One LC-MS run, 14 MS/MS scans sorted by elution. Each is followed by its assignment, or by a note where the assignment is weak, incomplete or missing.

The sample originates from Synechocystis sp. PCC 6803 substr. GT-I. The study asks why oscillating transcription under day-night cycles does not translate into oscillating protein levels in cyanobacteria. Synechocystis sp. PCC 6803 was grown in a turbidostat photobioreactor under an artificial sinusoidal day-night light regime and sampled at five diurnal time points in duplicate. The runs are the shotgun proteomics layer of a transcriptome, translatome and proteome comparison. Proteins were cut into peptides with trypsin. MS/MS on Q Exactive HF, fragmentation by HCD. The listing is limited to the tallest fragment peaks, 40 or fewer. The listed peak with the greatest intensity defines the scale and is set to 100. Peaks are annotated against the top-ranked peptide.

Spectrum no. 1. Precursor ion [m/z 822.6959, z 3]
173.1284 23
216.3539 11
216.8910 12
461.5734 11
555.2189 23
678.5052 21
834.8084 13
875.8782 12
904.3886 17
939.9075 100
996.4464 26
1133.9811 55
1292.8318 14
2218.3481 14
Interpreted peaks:
m/z 555.2189: y(9)^2
m/z 875.8782: y(15)^2
m/z 904.3886: y(16)^2 +G
m/z 939.9075: y(17)^2 +A
m/z 996.4464: y(18)^2 +I
m/z 173.1284: a(2)
First choice: SLNC(+57.02)IAGDRPTATPC(+57.02)GQC(+57.02)ATC(+57.02)R, 60%

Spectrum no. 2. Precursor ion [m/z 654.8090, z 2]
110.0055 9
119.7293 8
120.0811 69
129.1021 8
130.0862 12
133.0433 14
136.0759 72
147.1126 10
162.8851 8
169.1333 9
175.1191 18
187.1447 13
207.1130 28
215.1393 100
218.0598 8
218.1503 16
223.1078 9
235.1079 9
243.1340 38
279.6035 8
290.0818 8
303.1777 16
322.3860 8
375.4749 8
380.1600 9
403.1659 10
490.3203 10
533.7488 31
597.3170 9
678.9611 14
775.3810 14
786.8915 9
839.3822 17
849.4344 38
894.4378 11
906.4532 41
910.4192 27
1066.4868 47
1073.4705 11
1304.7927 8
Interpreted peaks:
m/z 147.1126: y(1) +K
m/z 218.1503: y(2) +A
m/z 849.4344: y(7)
m/z 906.4532: y(8) +G
m/z 1066.4868: y(9) +C(+57.02)
m/z 533.7488: y(9)^2
m/z 243.1340: b(2) +IE
m/z 403.1659: b(3) +C(+57.02)
m/z 129.1021: y(1)-18
m/z 130.0862: y(1)-17
m/z 1073.4705: b(9)-18
m/z 215.1393: a(2)
m/z 218.0598: int(C(+57.02)G)
m/z 290.0818: int(EC(+57.02))
m/z 133.0433: C(cam) immonium
m/z 136.0759: Y immonium
First choice: IEC(+57.02)GPEEYIAK, 99%
Chemical formula: C57H89N13O20S
Calculated mass: 1307.6068 Da
Bond coverage: 5 of 10
From protein: sucrose-phosphate synthase (sps, Q55440)
Protein's organism: Synechocystis sp.
Order not shown by the fragments: I1-E2, P5-I9

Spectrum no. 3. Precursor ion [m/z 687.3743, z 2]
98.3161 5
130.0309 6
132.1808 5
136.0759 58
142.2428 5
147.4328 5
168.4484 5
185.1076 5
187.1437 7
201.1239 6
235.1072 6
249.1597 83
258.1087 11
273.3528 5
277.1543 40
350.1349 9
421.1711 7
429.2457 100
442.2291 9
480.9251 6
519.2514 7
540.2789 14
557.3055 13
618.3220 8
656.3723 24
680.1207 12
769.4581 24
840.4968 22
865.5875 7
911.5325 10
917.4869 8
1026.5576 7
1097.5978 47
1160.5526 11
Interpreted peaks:
m/z 429.2457: y(4)
m/z 557.3055: y(5) +Q
m/z 656.3723: y(6) +V
m/z 769.4581: y(7) +L
m/z 840.4968: y(8) +A
m/z 911.5325: y(9) +A
m/z 1026.5576: y(10) +D
m/z 1097.5978: y(11) +A
m/z 277.1543: b(2) +IY
m/z 540.2789: y(5)-17
m/z 249.1597: a(2)
m/z 235.1072: int(YA)
m/z 258.1087: int(ADA)
m/z 350.1349: int(YAD)
m/z 421.1711: int(YADA)
m/z 136.0759: Y immonium
First choice: IYADAALVQPGQK, 99%
Chemical formula: C62H100N16O19
Calculated mass: 1372.7351 Da
Bond coverage: 8 of 12
From protein: L-glutamate gamma-semialdehyde dehydrogenase (putA, P74275)
Protein's organism: Synechocystis sp.
Order not shown by the fragments: I1-Y2, P10-K13

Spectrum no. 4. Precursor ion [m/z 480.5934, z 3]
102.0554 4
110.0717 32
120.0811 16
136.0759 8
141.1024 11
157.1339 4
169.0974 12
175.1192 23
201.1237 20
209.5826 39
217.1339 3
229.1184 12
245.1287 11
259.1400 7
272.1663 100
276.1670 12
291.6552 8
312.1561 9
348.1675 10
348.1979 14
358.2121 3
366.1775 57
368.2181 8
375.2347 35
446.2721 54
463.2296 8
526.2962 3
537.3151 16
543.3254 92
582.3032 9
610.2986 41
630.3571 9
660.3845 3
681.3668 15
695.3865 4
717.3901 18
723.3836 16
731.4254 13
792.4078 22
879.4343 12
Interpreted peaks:
m/z 175.1192: y(1) +R
m/z 276.1670: y(2) +T
m/z 375.2347: y(3) +V
m/z 446.2721: y(4) +A
m/z 543.3254: y(5) +P
m/z 272.1663: y(5)^2
m/z 630.3571: y(6) +S
m/z 717.3901: y(7) +S
m/z 229.1184: b(2) +DL
m/z 366.1775: b(3) +H
m/z 463.2296: b(4) +P
m/z 610.2986: b(5) +F
m/z 723.3836: b(6) +I
m/z 259.1400: y(2)-17
m/z 358.2121: y(3)-17
m/z 526.2962: y(5)-17
m/z 348.1675: b(3)-18
m/z 792.4078: b(7)-18
m/z 879.4343: b(8)-18
m/z 201.1237: a(2)
m/z 582.3032: a(5)
m/z 695.3865: a(6)
m/z 141.1024: int(PA-28)
m/z 169.0974: int(PA)
m/z 217.1339: int(PF-28)
m/z 245.1287: int(PF)
m/z 110.0717: H immonium
m/z 120.0811: F immonium
First choice: DLHPFISSPAVTR, 99%
Chemical formula: C65H102N18O19
Calculated mass: 1438.7569 Da
Bond coverage: 11 of 12
From protein: Uncharacterized AAA domain-containing protein ycf46 (slr0374, Q55589)
Protein's organism: Synechocystis sp.
Order not shown by the fragments: D1-L2

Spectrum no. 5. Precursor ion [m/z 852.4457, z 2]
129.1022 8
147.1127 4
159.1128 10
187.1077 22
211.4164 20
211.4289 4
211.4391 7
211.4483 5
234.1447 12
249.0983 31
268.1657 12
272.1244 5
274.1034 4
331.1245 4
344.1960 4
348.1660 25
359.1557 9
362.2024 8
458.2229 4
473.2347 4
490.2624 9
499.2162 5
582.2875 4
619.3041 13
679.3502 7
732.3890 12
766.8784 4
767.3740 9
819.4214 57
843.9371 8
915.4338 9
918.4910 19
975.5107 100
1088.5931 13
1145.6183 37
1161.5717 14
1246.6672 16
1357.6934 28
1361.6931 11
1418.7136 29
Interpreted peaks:
m/z 147.1127: y(1) +K
m/z 234.1447: y(2) +S
m/z 362.2024: y(3) +Q
m/z 490.2624: y(4) +Q
m/z 619.3041: y(5) +E
m/z 732.3890: y(6) +L
m/z 819.4214: y(7) +S
m/z 918.4910: y(8) +V
m/z 975.5107: y(9) +G
m/z 1088.5931: y(10) +I
m/z 1145.6183: y(11) +G
m/z 1246.6672: y(12) +T
m/z 1361.6931: y(13) +D
m/z 1418.7136: y(14) +G
m/z 187.1077: b(2) +VS
m/z 458.2229: b(5) +VGD
m/z 129.1022: y(1)-18
m/z 344.1960: y(3)-18
m/z 473.2347: y(4)-17
m/z 268.1657: b(3)-18
m/z 159.1128: a(2)
m/z 843.9371: p-17^2
m/z 272.1244: int(VGD)
m/z 274.1034: int(GDT)
m/z 331.1245: int(GDTG)
m/z 359.1557: int(SVGD)
First choice: VSVGDTGIGVSLEQQSK, 99%
Chemical formula: C71H122N20O28
Calculated mass: 1702.8737 Da
Bond coverage: 15 of 16
From protein: Circadian input-output histidine kinase CikA (sll1888, P74115)
Protein's organism: Synechocystis sp.
Order not shown by the fragments: V1-S2

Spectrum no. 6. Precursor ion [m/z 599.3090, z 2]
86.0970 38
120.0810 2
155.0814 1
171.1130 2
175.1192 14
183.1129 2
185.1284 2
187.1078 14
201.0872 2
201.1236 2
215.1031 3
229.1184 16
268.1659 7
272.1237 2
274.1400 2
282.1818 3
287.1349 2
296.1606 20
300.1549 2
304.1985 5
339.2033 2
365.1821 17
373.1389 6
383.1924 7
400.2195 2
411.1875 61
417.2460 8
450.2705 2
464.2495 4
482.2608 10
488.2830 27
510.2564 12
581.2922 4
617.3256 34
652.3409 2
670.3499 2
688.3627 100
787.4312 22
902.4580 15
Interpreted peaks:
m/z 175.1192: y(1) +R
m/z 417.2460: y(3) +LE
m/z 488.2830: y(4) +A
m/z 617.3256: y(5) +E
m/z 688.3627: y(6) +A
m/z 787.4312: y(7) +V
m/z 902.4580: y(8) +D
m/z 296.1606: b(3) +(-17.03)-QAL
m/z 411.1875: b(4) +D
m/z 510.2564: b(5) +V
m/z 581.2922: b(6) +A
m/z 287.1349: y(2)-17
m/z 400.2195: y(3)-17
m/z 670.3499: y(6)-18
m/z 155.0814: a(2)
m/z 268.1659: a(3)
m/z 383.1924: a(4)
m/z 482.2608: a(5)
m/z 171.1130: int(VA)
m/z 185.1284: int(AL)
m/z 187.1078: int(DV-28)
m/z 201.0872: int(AE)
m/z 201.1236: int(LD-28)
m/z 215.1031: int(DV)
m/z 229.1184: int(LD)
m/z 272.1237: int(AEA)
m/z 300.1549: int(ALD)
m/z 86.0970: L/I immonium
First choice: (-17.03)-QALDVAEALER, 99%
Chemical formula: C51H84N14O19
Calculated mass: 1196.6037 Da
Bond coverage: 7 of 10
From protein: Putative methyl-accepting chemotaxis protein sll0041 (sll0041, Q55445)
Protein's organism: Synechocystis sp.
Order not shown by the fragments: Q1-L3, L9-E10

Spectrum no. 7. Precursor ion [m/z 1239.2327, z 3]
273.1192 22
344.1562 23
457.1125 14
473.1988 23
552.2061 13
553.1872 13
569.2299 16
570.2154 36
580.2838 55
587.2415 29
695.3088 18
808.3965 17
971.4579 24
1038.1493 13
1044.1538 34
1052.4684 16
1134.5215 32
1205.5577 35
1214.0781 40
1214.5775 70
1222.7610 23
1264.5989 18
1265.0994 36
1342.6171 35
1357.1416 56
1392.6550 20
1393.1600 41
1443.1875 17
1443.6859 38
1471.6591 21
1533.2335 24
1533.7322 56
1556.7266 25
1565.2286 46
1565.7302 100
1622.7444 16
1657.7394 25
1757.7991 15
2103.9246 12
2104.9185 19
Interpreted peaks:
m/z 580.2838: y(4)
m/z 695.3088: y(5) +D
m/z 808.3965: y(6) +L
m/z 971.4579: y(7) +Y
m/z 1134.5215: y(8) +Y
m/z 1205.5577: y(9) +A
m/z 1342.6171: y(10) +H
m/z 1471.6591: y(11) +E
m/z 1657.7394: y(12) +W
m/z 2103.9246: y(16)
m/z 1052.4684: y(16)^2
m/z 1214.0781: y(19)^2 +PLL
m/z 1264.5989: y(20)^2 +T
m/z 1357.1416: y(22)^2 +GQ
m/z 1392.6550: y(23)^2 +A
m/z 1443.1875: y(24)^2 +T
m/z 1565.2286: y(26)^2 +PM(+15.99)
m/z 273.1192: b(3) +TGN
m/z 344.1562: b(4) +A
m/z 473.1988: b(5) +E
m/z 587.2415: b(6) +N
m/z 1533.2335: y(26)-64^2
m/z 569.2299: b(6)-18
m/z 570.2154: b(6)-17
m/z 1214.5775: y(19)^2 13C
m/z 1265.0994: y(20)^2 13C
m/z 1393.1600: y(23)^2 13C
m/z 1443.6859: y(24)^2 13C
m/z 1533.7322: y(26)-64^2 13C
m/z 1565.7302: y(26)^2 13C
m/z 2104.9185: y(16) 13C
First choice: TGNAENPM(+15.99)TAGQTPLLTMDVWEHAYYLDYQNR, 99%
Chemical formula: C162H239N43O54S2
Calculated mass: 3714.6719 Da
Bond coverage: 19 of 31
From protein: Superoxide dismutase [Fe] (sodB, P77968)
Protein's organism: Synechocystis sp.
Order not shown by the fragments: T1-N3, P7-M8, G11-Q12, P14-L16, T17-V20, Y29-R32

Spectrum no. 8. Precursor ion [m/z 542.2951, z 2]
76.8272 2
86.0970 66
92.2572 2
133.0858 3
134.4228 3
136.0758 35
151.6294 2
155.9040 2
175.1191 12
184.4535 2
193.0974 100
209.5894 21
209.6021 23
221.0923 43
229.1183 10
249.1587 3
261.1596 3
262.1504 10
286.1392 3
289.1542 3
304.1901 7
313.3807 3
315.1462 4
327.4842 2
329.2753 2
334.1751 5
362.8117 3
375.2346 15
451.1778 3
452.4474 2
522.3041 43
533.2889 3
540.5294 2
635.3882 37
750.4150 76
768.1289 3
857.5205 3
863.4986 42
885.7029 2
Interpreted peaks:
m/z 175.1191: y(1) +R
m/z 262.1504: y(2) +S
m/z 375.2346: y(3) +L
m/z 522.3041: y(4) +F
m/z 635.3882: y(5) +L
m/z 750.4150: y(6) +D
m/z 863.4986: y(7) +L
m/z 221.0923: b(2) +GY
m/z 334.1751: b(3) +L
m/z 193.0974: a(2)
m/z 533.2889: p-18^2
m/z 229.1183: int(LD)
m/z 261.1596: int(LF)
m/z 86.0970: L/I immonium
m/z 136.0758: Y immonium
First choice: GYLDLFLSR, 99%
Chemical formula: C51H78N12O14
Calculated mass: 1082.5760 Da
Bond coverage: 7 of 8
From protein: Sll0314 protein (sll0314, Q55648)
Protein's organism: Synechocystis sp.
Order not shown by the fragments: G1-Y2

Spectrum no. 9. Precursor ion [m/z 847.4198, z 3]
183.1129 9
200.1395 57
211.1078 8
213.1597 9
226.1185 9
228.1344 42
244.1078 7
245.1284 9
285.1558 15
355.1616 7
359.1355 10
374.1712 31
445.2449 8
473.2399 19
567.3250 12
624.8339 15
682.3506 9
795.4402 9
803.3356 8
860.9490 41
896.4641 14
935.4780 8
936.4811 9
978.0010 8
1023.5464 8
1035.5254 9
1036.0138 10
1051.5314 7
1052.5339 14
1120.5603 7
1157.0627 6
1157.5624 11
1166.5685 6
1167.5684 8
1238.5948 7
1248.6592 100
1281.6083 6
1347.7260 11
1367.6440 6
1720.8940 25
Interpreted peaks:
m/z 567.3250: y(4)
m/z 682.3506: y(5) +D
m/z 795.4402: y(6) +L
m/z 1023.5464: y(8) +EV
m/z 1248.6592: y(10) +PQ
m/z 624.8339: y(10)^2
m/z 1347.7260: y(11) +V
m/z 1720.8940: y(14) +PFE
m/z 860.9490: y(14)^2
m/z 896.4641: y(15)^2 +A
m/z 978.0010: y(16)^2 +Y
m/z 1157.0627: y(19)^2 +GWD
m/z 228.1344: b(2) +NL
m/z 285.1558: b(3) +G
m/z 211.1078: b(2)-17
m/z 803.3356: b(7)-17
m/z 200.1395: a(2)
m/z 213.1597: int(VL)
m/z 226.1185: int(PQ)
m/z 244.1078: int(GW)
m/z 245.1284: int(PF)
m/z 355.1616: int(PQE)
m/z 359.1355: int(GWD)
m/z 374.1712: int(PFE)
m/z 473.2399: int(PFEV)
m/z 1157.5624: y(19)^2 13C
First choice: NLGWDYAPFEVPQEVLDYTRK, 99%
Chemical formula: C118H170N28O35
Calculated mass: 2539.2383 Da
Bond coverage: 11 of 20
From protein: Transketolase (tktA, P73282)
Protein's organism: Synechocystis sp.
Order not shown by the fragments: N1-L2, W4-D5, P8-E10, P12-Q13, E14-V15, Y18-K21

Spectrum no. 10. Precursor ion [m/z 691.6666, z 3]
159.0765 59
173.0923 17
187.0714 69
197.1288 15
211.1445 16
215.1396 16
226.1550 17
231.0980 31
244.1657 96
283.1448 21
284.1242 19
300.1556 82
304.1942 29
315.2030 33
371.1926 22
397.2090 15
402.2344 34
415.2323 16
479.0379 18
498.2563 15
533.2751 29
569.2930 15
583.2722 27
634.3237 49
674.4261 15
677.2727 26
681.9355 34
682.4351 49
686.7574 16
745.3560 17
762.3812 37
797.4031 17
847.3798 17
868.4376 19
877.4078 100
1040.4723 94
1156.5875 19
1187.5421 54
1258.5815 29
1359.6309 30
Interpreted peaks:
m/z 244.1657: y(2) +PK
m/z 315.2030: y(3) +A
m/z 402.2344: y(4) +S
m/z 533.2751: y(5) +M
m/z 634.3237: y(6) +T
m/z 762.3812: y(7) +Q
m/z 877.4078: y(8) +D
m/z 1040.4723: y(9) +Y
m/z 1187.5421: y(10) +F
m/z 1258.5815: y(11) +A
m/z 1359.6309: y(12) +T
m/z 187.0714: b(2) +DA
m/z 300.1556: b(3) +L
m/z 371.1926: b(4) +A
m/z 226.1550: y(2)-18
m/z 745.3560: y(7)-17
m/z 583.2722: b(6)-18
m/z 797.4031: b(8)-18
m/z 868.4376: b(9)-18
m/z 159.0765: a(2)
m/z 173.0923: int(AT)
m/z 197.1288: int(IT-18)
m/z 215.1396: int(IT)
m/z 231.0980: int(TE)
First choice: DALATEITAFYDQTMSAPK, 99%
Chemical formula: C91H141N21O32S
Calculated mass: 2071.9772 Da
Bond coverage: 14 of 18
From protein: Sll1268 protein (sll1268, P73549)
Protein's organism: Synechocystis sp.
Order not shown by the fragments: D1-A2, T5-I7, P18-K19

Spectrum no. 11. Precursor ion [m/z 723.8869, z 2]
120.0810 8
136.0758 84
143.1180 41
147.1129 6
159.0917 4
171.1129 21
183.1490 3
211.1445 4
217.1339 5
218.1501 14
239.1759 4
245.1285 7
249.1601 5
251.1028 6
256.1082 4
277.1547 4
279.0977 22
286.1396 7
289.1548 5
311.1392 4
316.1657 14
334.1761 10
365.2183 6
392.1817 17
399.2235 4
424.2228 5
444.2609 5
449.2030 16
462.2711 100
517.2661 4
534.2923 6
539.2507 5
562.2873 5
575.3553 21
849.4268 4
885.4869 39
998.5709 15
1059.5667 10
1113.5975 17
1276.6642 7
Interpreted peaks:
m/z 147.1129: y(1) +K
m/z 218.1501: y(2) +A
m/z 365.2183: y(3) +F
m/z 462.2711: y(4) +P
m/z 575.3553: y(5) +L
m/z 885.4869: y(7) +YF
m/z 998.5709: y(8) +L
m/z 1113.5975: y(9) +D
m/z 1276.6642: y(10) +Y
m/z 171.1129: b(2) +GL
m/z 334.1761: b(3) +Y
m/z 449.2030: b(4) +D
m/z 562.2873: b(5) +L
m/z 444.2609: y(4)-18
m/z 316.1657: b(3)-18
m/z 143.1180: a(2)
m/z 534.2923: a(5)
m/z 183.1490: int(LP-28)
m/z 211.1445: int(LP)
m/z 217.1339: int(PF-28)
m/z 245.1285: int(PF)
m/z 249.1601: int(LY-28)
m/z 251.1028: int(YD-28)
m/z 277.1547: int(LY)
m/z 279.0977: int(YD)
m/z 311.1392: int(YF)
m/z 392.1817: int(LYD)
m/z 424.2228: int(LYF)
m/z 539.2507: int(DLYF)
m/z 120.0810: F immonium
m/z 136.0758: Y immonium
First choice: GLYDLYFLPFAK, 99%
Chemical formula: C74H103N13O17
Calculated mass: 1445.7595 Da
Bond coverage: 9 of 11
From protein: Sll0254 protein (sll0254, P73872)
Protein's organism: Synechocystis sp.
Order not shown by the fragments: G1-L2, Y6-F7

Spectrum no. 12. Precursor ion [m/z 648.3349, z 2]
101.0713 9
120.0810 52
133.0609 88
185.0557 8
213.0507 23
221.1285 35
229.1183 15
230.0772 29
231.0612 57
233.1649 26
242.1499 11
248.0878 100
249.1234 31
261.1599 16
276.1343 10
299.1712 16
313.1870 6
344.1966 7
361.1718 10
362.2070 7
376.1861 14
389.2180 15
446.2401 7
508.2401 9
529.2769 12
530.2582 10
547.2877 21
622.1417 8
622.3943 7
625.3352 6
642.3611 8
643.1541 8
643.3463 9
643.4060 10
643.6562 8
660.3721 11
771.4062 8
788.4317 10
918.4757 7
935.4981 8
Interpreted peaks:
m/z 133.0609: y(1) +N
m/z 248.0878: y(2) +D
m/z 361.1718: y(3) +I
m/z 508.2401: y(4) +F
m/z 249.1234: b(2) +TF
m/z 362.2070: b(3) +L
m/z 547.2877: b(5) +NA
m/z 660.3721: b(6) +L
m/z 788.4317: b(7) +Q
m/z 935.4981: b(8) +F
m/z 230.0772: y(2)-18
m/z 231.0612: y(2)-17
m/z 344.1966: b(3)-18
m/z 529.2769: b(5)-18
m/z 530.2582: b(5)-17
m/z 642.3611: b(6)-18
m/z 643.3463: b(6)-17
m/z 771.4062: b(7)-17
m/z 918.4757: b(8)-17
m/z 221.1285: a(2)
m/z 229.1183: int(ID)
m/z 233.1649: int(FL-28)
m/z 242.1499: int(LQ)
m/z 261.1599: int(FL)
m/z 276.1343: int(QF)
m/z 299.1712: int(LNA)
m/z 313.1870: int(ALQ)
m/z 376.1861: int(FID)
m/z 389.2180: int(LQF)
m/z 446.2401: int(FLNA)
m/z 101.0713: Q immonium
m/z 120.0810: F immonium
First choice: TFLNALQFIDN, 99%
Chemical formula: C60H90N14O18
Calculated mass: 1294.6558 Da
Bond coverage: 8 of 10
From protein: Sll1089 protein (sll1089, P74251)
Protein's organism: Synechocystis sp.
Order not shown by the fragments: T1-F2, N4-A5

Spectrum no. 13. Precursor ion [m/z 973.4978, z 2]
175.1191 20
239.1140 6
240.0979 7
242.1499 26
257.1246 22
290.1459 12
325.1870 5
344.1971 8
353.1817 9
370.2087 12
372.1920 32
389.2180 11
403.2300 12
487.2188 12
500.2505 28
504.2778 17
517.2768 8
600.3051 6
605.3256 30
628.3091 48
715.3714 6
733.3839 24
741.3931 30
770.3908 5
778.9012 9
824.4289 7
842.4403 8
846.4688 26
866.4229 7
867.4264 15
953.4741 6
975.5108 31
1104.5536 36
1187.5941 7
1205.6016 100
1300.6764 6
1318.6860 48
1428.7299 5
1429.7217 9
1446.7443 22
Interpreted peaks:
m/z 175.1191: y(1) +R
m/z 290.1459: y(2) +D
m/z 403.2300: y(3) +L
m/z 504.2778: y(4) +T
m/z 605.3256: y(5) +T
m/z 733.3839: y(6) +Q
m/z 846.4688: y(7) +L
m/z 975.5108: y(8) +E
m/z 1104.5536: y(9) +E
m/z 1205.6016: y(10) +T
m/z 1318.6860: y(11) +L
m/z 1446.7443: y(12) +Q
m/z 372.1920: b(3) +(-17.03)-QFL
m/z 500.2505: b(4) +Q
m/z 628.3091: b(5) +Q
m/z 741.3931: b(6) +L
m/z 842.4403: b(7) +T
m/z 715.3714: y(6)-18
m/z 1187.5941: y(10)-18
m/z 1300.6764: y(11)-18
m/z 1428.7299: y(12)-18
m/z 1429.7217: y(12)-17
m/z 778.9012: y(13)-18^2
m/z 824.4289: b(7)-18
m/z 953.4741: b(8)-18
m/z 344.1971: a(3)
m/z 242.1499: int(LQ)
m/z 257.1246: int(QQ)
m/z 370.2087: int(LQQ)
m/z 389.2180: int(FLQ)
m/z 517.2768: int(FLQQ)
First choice: (-17.03)-QFLQQLTEELQTTLDR, 99%
Chemical formula: C85H136N22O30
Calculated mass: 1944.9793 Da
Bond coverage: 13 of 15
From protein: Putative methyl-accepting chemotaxis protein sll0041 (sll0041, Q55445)
Protein's organism: Synechocystis sp.
Order not shown by the fragments: Q1-L3

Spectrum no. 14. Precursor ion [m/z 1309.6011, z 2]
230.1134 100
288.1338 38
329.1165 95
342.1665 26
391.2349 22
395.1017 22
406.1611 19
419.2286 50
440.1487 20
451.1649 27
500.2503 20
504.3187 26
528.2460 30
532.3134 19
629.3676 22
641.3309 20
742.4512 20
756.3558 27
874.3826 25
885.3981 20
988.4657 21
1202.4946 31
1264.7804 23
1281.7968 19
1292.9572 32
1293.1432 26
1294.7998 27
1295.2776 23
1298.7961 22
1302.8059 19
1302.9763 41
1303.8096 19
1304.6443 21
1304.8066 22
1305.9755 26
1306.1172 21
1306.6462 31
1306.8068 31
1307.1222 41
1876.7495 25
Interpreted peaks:
m/z 329.1165: y(2) +YM(+15.99)
m/z 1202.4946: y(9)
m/z 1876.7495: y(15)
m/z 419.2286: b(4)
m/z 532.3134: b(5) +L
m/z 629.3676: b(6) +P
m/z 742.4512: b(7) +L
m/z 440.1487: y(3)-18
m/z 288.1338: b(3)-18
m/z 391.2349: a(4)
m/z 504.3187: a(5)
m/z 406.1611: int(EEF)
First choice: GTFILPLPEDFDAPLEEFEEYM(+15.99), 90%
Chemical formula: C122H172N22O40S
Calculated mass: 2617.1822 Da
Bond coverage: 6 of 21
From protein: Ssl2138 protein (ssl2138, P74244)
Protein's organism: Synechocystis sp.
Order not shown by the fragments: G1-I4, P8-A13, P14-E20, Y21-M22